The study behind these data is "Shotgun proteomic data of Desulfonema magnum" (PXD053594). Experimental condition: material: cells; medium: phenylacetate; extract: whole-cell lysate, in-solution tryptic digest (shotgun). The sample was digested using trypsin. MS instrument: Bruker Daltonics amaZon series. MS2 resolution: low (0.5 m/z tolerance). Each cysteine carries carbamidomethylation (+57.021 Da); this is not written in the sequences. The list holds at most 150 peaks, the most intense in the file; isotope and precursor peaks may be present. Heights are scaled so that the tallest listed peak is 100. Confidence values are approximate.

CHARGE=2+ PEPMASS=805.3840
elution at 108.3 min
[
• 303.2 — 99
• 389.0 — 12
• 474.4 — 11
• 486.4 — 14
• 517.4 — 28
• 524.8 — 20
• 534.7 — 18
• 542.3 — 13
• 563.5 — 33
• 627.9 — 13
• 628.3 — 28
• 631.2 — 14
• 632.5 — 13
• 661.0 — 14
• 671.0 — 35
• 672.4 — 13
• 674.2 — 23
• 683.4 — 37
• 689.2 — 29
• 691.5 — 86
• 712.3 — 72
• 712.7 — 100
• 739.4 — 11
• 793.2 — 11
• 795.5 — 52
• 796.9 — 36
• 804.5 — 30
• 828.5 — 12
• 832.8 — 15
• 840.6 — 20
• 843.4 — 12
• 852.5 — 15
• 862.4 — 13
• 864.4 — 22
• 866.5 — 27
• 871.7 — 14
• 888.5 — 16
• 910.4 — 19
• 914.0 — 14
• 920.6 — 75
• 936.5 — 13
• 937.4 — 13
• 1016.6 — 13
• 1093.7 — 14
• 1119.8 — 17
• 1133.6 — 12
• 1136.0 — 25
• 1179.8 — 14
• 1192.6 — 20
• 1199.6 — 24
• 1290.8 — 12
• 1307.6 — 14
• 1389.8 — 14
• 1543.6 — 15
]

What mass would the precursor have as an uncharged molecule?
1608.753 Da = 2 × (m/z − 1.00728).

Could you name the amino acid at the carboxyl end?
Lysine, i.e. K.

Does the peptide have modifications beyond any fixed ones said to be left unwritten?
Yes. What should be reported: cyclisation to pyroglutamate on the N-terminus.

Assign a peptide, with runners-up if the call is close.
[Gln->pyro-Glu]-QDEEGFYQIVDRK (very strong)

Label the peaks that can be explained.
303.2 y2, 683.4 y11-18^2, 563.5 y9^2, 689.2 b6, 517.4 y4, 1192.6 b10, 852.5 b7, 1093.7 b9, 1307.6 b11, 627.9 y10^2, 542.3 b5

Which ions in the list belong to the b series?
b5, b6, b7, b9, b10 and b11.

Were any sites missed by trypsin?
The missed-cleavage count is 1, with no cut after R12.

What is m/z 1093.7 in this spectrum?
The peak at m/z 1093.7 belongs to b9, i.e. the first 9 residues (QDEEGFYQI), charge 1+.